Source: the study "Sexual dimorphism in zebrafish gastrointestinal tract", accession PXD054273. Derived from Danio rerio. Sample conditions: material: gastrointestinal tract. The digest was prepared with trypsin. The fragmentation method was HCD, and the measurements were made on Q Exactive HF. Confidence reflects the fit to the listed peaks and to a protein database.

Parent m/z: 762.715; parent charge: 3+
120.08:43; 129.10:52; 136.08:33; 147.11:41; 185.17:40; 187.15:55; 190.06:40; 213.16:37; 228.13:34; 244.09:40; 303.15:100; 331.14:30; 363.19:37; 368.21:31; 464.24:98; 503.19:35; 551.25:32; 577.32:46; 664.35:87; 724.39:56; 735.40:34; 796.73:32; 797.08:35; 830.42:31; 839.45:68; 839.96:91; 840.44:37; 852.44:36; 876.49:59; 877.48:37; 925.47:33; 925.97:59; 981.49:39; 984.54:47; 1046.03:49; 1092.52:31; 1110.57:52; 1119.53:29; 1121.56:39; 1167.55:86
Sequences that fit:
1. LGEHNIVINEGT[Formyl]EQFITSEK, fairly confident
Monoisotopic mass: 2285.1176 Da | Intensity explained: 44% | Observed mass: 2285.123 Da | Order not fixed by the main ion series: L1-H4, V7-I8, N9-E10, G11-T12, S18-E19
Peak identities: {"imm. F": 120.08, "y1-H2O": 129.10, "y1": 147.11, "y3": 363.19, "y4": 464.24, "b5": 551.25, "y5": 577.32, "b6": 664.35, "y6": 724.39, "y7": 852.44, "b8": 876.49, "y16++": 925.47, "y16++ isotope": 925.97, "y8": 981.49, "y9-H2O": 1092.52, "y10": 1167.55}